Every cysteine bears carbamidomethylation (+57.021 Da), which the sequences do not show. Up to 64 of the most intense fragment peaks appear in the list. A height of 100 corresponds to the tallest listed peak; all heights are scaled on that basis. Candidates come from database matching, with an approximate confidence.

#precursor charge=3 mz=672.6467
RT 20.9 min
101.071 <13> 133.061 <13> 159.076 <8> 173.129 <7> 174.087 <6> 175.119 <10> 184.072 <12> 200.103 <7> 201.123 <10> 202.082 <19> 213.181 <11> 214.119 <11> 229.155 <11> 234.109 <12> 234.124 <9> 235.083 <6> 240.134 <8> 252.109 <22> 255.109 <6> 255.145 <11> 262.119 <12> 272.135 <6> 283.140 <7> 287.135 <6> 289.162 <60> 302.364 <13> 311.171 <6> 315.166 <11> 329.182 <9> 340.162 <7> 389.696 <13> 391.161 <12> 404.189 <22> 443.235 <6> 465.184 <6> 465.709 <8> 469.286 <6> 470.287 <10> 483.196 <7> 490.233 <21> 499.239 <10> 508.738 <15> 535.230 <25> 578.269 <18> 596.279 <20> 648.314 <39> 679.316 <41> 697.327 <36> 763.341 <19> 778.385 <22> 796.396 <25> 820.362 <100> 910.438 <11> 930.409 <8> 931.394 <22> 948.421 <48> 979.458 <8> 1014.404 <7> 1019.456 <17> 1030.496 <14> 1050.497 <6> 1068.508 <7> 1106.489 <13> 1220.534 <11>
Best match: NHGSSITVNSAQGDLMDNR (firm)
Modifications: none
Calculated monoisotopic mass: 2014.9127 Da
Precursor mass error: +2.8 ppm
Matched intensity: 80%
Bonds covered: 15 of 18
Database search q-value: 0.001
Source protein: Lpg1974 family pore-forming outer membrane protein (O6C86_10850, A0AAP3HGA8)
Protein positions: 102-120
Taxon: Legionella pneumophila
Precursor neutral mass: 2014.918 Da
Interpreted peaks: immonium Q (101.071); internal SA (159.076); internal SI-28 (173.129); internal NS-28 (174.087); y1 (175.119); internal NS-18 (184.072); internal AQ (200.103); internal SI (201.123); internal NS (202.082); internal VN (214.119); b2-17 (235.083); b2 (252.109); y2-17 (272.135); internal SAQ (287.135); y2 (289.162); internal TVN (315.166); b7-18^2 (340.162); b8-18^2 (389.696); y3 (404.189); b5-18 (465.184); y8-18^2 (465.709); b5 (483.196); b10-18^2 (490.233); b10^2 (499.239); y4 (535.230); b6-18 (578.269); b6 (596.279); y5 (648.314); b7-18 (679.316); b7 (697.327); y6 (763.341); b8-18 (778.385); b8 (796.396); y7 (820.362); b9 (910.438); y8-18 (930.409); y8-17 (931.394); y8 (948.421); b10-18 (979.458); y9 (1019.456); b11-18 (1050.497); b11 (1068.508); y10 (1106.489); y11 (1220.534)

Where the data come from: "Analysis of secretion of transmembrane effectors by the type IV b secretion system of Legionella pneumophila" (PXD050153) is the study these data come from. Organism: Legionella pneumophila. Proteolysis: trypsin. Spectra were acquired by HCD fragmentation; the instrument was Q Exactive.